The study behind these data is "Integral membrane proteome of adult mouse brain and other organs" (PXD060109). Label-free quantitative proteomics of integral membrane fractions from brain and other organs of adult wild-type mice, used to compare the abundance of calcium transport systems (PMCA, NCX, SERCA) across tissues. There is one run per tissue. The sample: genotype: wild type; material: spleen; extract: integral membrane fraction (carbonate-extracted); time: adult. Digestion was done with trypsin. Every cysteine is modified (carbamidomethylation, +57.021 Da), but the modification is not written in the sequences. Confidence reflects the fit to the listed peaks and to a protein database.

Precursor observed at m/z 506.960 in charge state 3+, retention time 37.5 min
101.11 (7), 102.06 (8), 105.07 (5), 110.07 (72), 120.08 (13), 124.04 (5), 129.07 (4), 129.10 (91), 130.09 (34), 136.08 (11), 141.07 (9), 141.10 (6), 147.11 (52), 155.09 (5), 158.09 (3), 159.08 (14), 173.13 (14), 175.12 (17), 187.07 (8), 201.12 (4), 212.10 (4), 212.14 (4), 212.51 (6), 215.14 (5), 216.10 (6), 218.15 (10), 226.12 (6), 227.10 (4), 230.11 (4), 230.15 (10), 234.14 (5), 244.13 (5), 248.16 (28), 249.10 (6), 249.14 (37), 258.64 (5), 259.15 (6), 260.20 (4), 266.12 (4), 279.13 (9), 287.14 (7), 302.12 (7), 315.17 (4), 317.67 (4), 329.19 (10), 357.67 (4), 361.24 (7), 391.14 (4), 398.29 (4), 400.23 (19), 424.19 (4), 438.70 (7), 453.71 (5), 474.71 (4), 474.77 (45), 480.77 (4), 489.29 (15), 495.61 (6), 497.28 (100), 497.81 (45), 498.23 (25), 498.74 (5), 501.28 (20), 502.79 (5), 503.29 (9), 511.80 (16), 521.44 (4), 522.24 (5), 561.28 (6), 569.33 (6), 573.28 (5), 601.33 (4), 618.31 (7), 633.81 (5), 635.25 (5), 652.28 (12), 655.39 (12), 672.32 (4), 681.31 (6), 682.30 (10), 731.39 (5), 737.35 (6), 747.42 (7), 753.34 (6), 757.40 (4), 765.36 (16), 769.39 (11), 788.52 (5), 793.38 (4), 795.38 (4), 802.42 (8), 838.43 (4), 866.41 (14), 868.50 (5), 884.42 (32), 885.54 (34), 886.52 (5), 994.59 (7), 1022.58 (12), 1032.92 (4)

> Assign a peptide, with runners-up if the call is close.
KLRPLYNHPAGPR [0.99]

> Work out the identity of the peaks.
y5 at 497.28, immonium H at 110.07, y5 2+ at 249.14, b7 at 885.54, parent-NH3 3+ at 501.28, y4 at 400.23, y1 at 175.12, b8 2+ at 511.80, b8 at 1022.58, immonium Y at 136.08, y3 at 329.19, b8-NH3 2+ at 503.29, a1 at 101.11, internal-PAG at 226.12, b8-H2O 2+ at 502.79, b7-NH3 at 868.50, y6 2+ at 317.67, b3 at 398.29, y1-NH3 at 158.09

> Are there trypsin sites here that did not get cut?
Yes: after K1 (1 in all).

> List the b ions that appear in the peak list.
b3, b7 and b8.